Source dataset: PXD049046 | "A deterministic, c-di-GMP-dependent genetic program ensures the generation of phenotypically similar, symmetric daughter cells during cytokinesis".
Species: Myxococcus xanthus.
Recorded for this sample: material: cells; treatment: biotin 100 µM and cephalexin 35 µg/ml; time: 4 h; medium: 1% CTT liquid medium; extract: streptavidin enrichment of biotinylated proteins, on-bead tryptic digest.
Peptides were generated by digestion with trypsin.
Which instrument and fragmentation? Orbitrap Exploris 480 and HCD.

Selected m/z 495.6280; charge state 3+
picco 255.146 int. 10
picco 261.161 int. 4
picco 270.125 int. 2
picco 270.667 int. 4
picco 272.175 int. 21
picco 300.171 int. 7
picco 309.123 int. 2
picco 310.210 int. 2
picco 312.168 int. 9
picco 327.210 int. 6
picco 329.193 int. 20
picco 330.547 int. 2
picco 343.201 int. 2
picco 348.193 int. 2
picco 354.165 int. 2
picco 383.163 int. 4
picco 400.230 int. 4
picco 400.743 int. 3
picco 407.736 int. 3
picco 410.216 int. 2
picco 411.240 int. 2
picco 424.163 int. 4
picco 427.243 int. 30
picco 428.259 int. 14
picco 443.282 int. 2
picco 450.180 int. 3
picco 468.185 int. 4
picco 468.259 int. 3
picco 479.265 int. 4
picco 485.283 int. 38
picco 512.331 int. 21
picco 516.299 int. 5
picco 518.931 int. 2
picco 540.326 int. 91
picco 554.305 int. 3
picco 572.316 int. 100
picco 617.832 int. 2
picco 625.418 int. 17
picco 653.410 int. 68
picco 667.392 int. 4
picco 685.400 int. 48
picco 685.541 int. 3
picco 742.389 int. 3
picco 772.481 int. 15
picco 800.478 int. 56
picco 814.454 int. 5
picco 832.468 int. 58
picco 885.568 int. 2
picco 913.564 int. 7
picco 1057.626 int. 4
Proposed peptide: RVGNLLFLSGVGPR
Confidence in the match: 99%
Runners-up: none found
Molecular formula: C67H113N21O17
Calculated monoisotopic mass: 1483.8623 Da
Error: -0.1 ppm
Intensity explained: 92%
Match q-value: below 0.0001
Order not fixed by the main ion series: R1-N4, P13-R14
Peak labels:
- y6, 572.32
- b5, 540.33
- b6, 653.41
- y8, 832.47
- b7, 800.48
- y7, 685.40
- y5, 485.28
- b4, 427.24
- a5, 512.33
- y2, 272.18
- y3, 329.19
- a6, 625.42
- a7, 772.48
- y4, 428.26
- y2-NH3, 255.15
- y3-NH3, 312.17
- b8, 913.56
- b6 2+, 327.21
- y8-H2O, 814.45
- internal LF, 261.16
- y7-H2O, 667.39
- b5 2+, 270.67
- b10, 1057.63
- y5-NH3, 468.26
- y6-H2O, 554.31
- b7 2+, 400.74
- y8-H2O 2+, 407.74
- b4-NH3, 410.22
- a8, 885.57
- internal FLS, 348.19
- y7 2+, 343.20
- y4-NH3, 411.24